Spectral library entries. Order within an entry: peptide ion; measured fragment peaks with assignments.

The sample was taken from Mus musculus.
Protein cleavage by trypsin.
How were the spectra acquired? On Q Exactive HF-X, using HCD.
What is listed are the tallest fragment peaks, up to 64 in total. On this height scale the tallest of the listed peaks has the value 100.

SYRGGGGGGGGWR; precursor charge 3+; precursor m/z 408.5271
86.0971 Th, 28
87.0559 Th, 23
99.0558 Th, 3
115.0505 Th, 39
129.1024 Th, 47
130.0865 Th, 30
147.1129 Th, 100
175.1192 Th, 38 (y1)
223.1077 Th, 16 (a2)
233.1651 Th, 25
234.1682 Th, 47
260.1968 Th, 14
261.2011 Th, 18
262.1638 Th, 18
302.1579 Th, 7
309.1413 Th, 7 (b7-H2O^2)
361.1979 Th, 16 (y2)
371.7193 Th, 15
377.2173 Th, 9
418.2197 Th, 32 (y3)
475.2408 Th, 40 (y4)
506.2595 Th, 7
532.2619 Th, 29 (y5)
568.7712 Th, 12 (y12^2)
578.2654 Th, 12 (b6)
589.2812 Th, 10 (y6)
603.3110 Th, 10
607.2921 Th, 11 (a7)
632.3703 Th, 8
635.2888 Th, 17 (b7)
664.3148 Th, 10 (a8)
692.3119 Th, 12 (b8)
703.4299 Th, 2
721.3386 Th, 3 (a9)
749.3338 Th, 3 (b9)
817.3795 Th, 1
870.3689 Th, 1
Chance of being right: 99%

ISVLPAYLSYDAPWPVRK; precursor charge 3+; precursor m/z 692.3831
159.0916 Th, 36 (Imm-W)
169.0973 Th, 42 (internal PA)
173.1286 Th, 26 (a2)
175.1197 Th, 18
183.1131 Th, 20 (b2-H2O)
187.1079 Th, 15 (internal SV)
201.1235 Th, 38 (b2)
211.1438 Th, 9 (internal LP)
249.1593 Th, 7
282.1813 Th, 100 (b3-H2O)
288.2034 Th, 13
300.1921 Th, 42 (b3)
303.2135 Th, 6 (y2)
317.1903 Th, 9
332.1606 Th, 60 (internal PAY)
385.2811 Th, 9
401.1808 Th, 5
417.2502 Th, 19
445.2447 Th, 20 (internal LPAY)
499.3356 Th, 41 (y4)
514.2659 Th, 7
531.2592 Th, 7
532.2767 Th, 13 (internal PAYLS)
548.2816 Th, 7
568.1235 Th, 8
661.3681 Th, 13
694.3528 Th, 11
747.8895 Th, 10 (y12^2)
758.8815 Th, 7
760.4377 Th, 9
782.4682 Th, 53 (y6)
831.9362 Th, 65 (y14^2)
841.4219 Th, 16
853.5131 Th, 43 (y7)
942.4672 Th, 23
968.5289 Th, 25 (y8)
975.5239 Th, 7
981.5146 Th, 7 (y17^2)
1010.4900 Th, 6
1067.4885 Th, 6
1079.5272 Th, 15
1131.5938 Th, 21 (y9)
1133.5861 Th, 4
1136.5311 Th, 3
1154.4817 Th, 4
1164.5261 Th, 4
1200.5923 Th, 3
1216.5995 Th, 7
1218.6244 Th, 54 (y10)
1331.7139 Th, 26 (y11)
1367.6556 Th, 2
1402.6660 Th, 6
1494.7844 Th, 12 (y12)
1516.7318 Th, 2
1565.8302 Th, 6 (y13)
1566.7986 Th, 5
1662.8593 Th, 8 (y14)
1663.8641 Th, 10 (y14 isotope)
Chance of being right: 99%

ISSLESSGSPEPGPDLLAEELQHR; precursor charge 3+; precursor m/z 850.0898
175.1190 Th, 12 (y1)
183.1130 Th, 4 (b2-H2O)
185.0915 Th, 2 (internal SP)
199.1079 Th, 3 (internal PE-CO)
201.1232 Th, 12 (b2)
225.1229 Th, 10
227.1024 Th, 9 (internal PE)
242.1496 Th, 21 (internal LQ)
270.1444 Th, 20 (b3-H2O)
288.1550 Th, 8 (b3)
312.1832 Th, 6 (y2)
330.1664 Th, 5 (internal SLE)
367.1616 Th, 10 (internal PGPD)
371.1968 Th, 4
373.2435 Th, 4
399.1882 Th, 6
417.1975 Th, 10 (internal SSLE)
440.2358 Th, 6 (y3)
452.2496 Th, 3
480.2455 Th, 3 (internal PGPDL)
484.2556 Th, 3
486.2237 Th, 3
519.7695 Th, 4
530.2811 Th, 3 (b5)
545.2211 Th, 3
553.3236 Th, 5 (y4)
555.2939 Th, 5
590.8057 Th, 3
631.3575 Th, 8
660.8448 Th, 5 (y11^2)
682.3669 Th, 5 (y5)
689.3497 Th, 4 (y12^2)
737.8853 Th, 75 (y13^2)
740.3784 Th, 4
793.3986 Th, 5 (y6-H2O)
811.4042 Th, 10 (y6)
882.4412 Th, 25 (y7)
922.4609 Th, 11
954.9814 Th, 8
966.1421 Th, 15
995.5270 Th, 13 (y8)
1009.1541 Th, 22
1010.4921 Th, 16
1052.1655 Th, 100
1089.1754 Th, 17
1108.6111 Th, 8 (y9)
1155.5256 Th, 3
1175.0782 Th, 2
1175.5649 Th, 3
1184.5709 Th, 3
1210.5668 Th, 2 (b13-H2O)
1218.0818 Th, 2 (y23^2)
1228.5900 Th, 2
1254.1002 Th, 2
1262.5662 Th, 4
1309.6124 Th, 1
1320.6710 Th, 7 (y11)
1322.6652 Th, 2
1377.7202 Th, 5 (y12)
1378.7026 Th, 3
1438.7786 Th, 2
1474.7635 Th, 25 (y13)
1603.7766 Th, 2
1700.8354 Th, 3 (y15)
Chance of being right: 95%

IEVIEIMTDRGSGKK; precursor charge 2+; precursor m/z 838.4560
120.0810 Th, 24
129.1023 Th, 55 (y1-H2O)
130.0865 Th, 12 (y1-NH3)
136.0756 Th, 13
147.1130 Th, 27 (y1)
175.1191 Th, 22
215.1386 Th, 22 (a2)
215.1685 Th, 8
243.1336 Th, 100 (b2)
246.1557 Th, 9
262.1512 Th, 8
305.1821 Th, 8
342.2022 Th, 73 (b3)
357.1407 Th, 13
371.2040 Th, 10
391.2179 Th, 8
427.2896 Th, 8 (a4)
455.2857 Th, 11 (b4)
468.2454 Th, 11
471.2441 Th, 14 (internal EVIE)
474.2255 Th, 3
485.2602 Th, 8
522.2675 Th, 54
526.2406 Th, 7
554.2328 Th, 7
584.3315 Th, 19 (b5)
585.3251 Th, 6
631.3034 Th, 7
632.3848 Th, 14 (y6)
667.8576 Th, 17 (y12^2)
694.3157 Th, 10
697.4066 Th, 7 (b6)
717.3936 Th, 20 (y13^2)
774.3995 Th, 11
781.4167 Th, 12
781.8854 Th, 10
782.3963 Th, 16
979.4956 Th, 36 (y9)
996.4446 Th, 50
996.6501 Th, 53
996.8500 Th, 30
997.0479 Th, 20
1027.7854 Th, 5
1047.5044 Th, 7
1075.5234 Th, 9
1092.5828 Th, 30 (y10)
1094.5437 Th, 5
1104.5421 Th, 12
1105.5200 Th, 7
1124.5516 Th, 8
1150.4846 Th, 6
1188.5812 Th, 5
1210.5474 Th, 8
1221.6221 Th, 35 (y11)
1223.5968 Th, 6
1234.0365 Th, 8
1234.2974 Th, 6
1308.7374 Th, 12
1334.7074 Th, 18 (y12)
1433.7491 Th, 7
1529.7618 Th, 5
Chance of being right: 99%